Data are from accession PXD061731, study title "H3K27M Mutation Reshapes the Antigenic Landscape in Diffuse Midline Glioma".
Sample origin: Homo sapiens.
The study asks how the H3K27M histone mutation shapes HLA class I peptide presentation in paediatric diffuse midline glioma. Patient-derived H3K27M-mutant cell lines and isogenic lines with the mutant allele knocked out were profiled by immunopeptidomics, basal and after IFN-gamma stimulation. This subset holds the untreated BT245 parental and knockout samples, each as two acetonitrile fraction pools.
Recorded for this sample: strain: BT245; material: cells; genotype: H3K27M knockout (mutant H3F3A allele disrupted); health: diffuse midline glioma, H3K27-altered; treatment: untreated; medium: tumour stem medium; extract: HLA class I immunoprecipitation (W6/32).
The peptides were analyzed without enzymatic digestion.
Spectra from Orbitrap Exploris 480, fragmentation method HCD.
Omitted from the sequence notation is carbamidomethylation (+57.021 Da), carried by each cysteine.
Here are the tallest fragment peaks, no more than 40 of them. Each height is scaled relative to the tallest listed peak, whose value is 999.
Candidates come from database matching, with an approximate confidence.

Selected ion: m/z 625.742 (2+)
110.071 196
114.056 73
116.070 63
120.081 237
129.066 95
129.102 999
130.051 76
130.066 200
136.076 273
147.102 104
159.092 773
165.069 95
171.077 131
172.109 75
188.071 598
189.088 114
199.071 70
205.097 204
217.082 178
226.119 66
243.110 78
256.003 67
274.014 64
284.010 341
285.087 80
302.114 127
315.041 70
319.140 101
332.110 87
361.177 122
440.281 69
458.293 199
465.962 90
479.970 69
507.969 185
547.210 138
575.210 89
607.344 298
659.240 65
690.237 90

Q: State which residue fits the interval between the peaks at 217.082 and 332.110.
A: Between the peaks lies a gap of 115.028, matching aspartate (D), for which the residue mass is 115.027.

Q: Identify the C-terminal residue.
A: Tryptophan, symbol W.

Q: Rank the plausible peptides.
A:
- TDDGWDNQNW (0.99)

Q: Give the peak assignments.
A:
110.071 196 n/a
114.056 73 n/a
116.070 63 n/a
120.081 237 n/a
129.066 95 n/a
129.102 999 n/a
130.051 76 n/a
130.066 200 n/a
136.076 273 n/a
147.102 104 n/a
159.092 773 W immonium
165.069 95 n/a
171.077 131 n/a
172.109 75 n/a
188.071 598 n/a
189.088 114 a(2)+
199.071 70 b(2)-H2O+
205.097 204 y(1)+
217.082 178 b(2)+
226.119 66 n/a
243.110 78 n/a
256.003 67 n/a
274.014 64 n/a
284.010 341 n/a
285.087 80 n/a
302.114 127 y(2)-NH3+
315.041 70 n/a
319.140 101 y(2)+
332.110 87 b(3)+
361.177 122 n/a
440.281 69 n/a
458.293 199 n/a
465.962 90 n/a
479.970 69 n/a
507.969 185 n/a
547.210 138 n/a
575.210 89 b(5)+
607.344 298 n/a
659.240 65 y(5)-NH3+
690.237 90 b(6)+